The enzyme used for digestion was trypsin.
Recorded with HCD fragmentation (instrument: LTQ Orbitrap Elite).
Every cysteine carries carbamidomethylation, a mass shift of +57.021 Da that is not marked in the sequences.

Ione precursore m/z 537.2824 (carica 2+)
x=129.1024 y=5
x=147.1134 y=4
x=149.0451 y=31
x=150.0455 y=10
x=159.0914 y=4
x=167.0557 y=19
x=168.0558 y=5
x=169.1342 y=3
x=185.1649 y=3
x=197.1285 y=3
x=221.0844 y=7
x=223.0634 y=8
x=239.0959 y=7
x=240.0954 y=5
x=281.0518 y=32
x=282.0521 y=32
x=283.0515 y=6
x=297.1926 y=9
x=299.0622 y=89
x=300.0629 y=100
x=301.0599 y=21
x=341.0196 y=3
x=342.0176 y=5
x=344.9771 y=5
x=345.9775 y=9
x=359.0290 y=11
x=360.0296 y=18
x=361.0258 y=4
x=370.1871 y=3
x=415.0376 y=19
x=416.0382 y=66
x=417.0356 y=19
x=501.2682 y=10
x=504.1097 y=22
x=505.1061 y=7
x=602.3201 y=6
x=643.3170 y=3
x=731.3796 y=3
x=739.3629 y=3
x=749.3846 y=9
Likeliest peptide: AGT(-18.01)LFTPEQK
Confidence: 35%
Alternatives: none of these, 65%
Peak annotations: 129.1024 = y1-18, 147.1134 = y1, 501.2682 = y4, 602.3201 = y5, 731.3796 = y6-18, 749.3846 = y6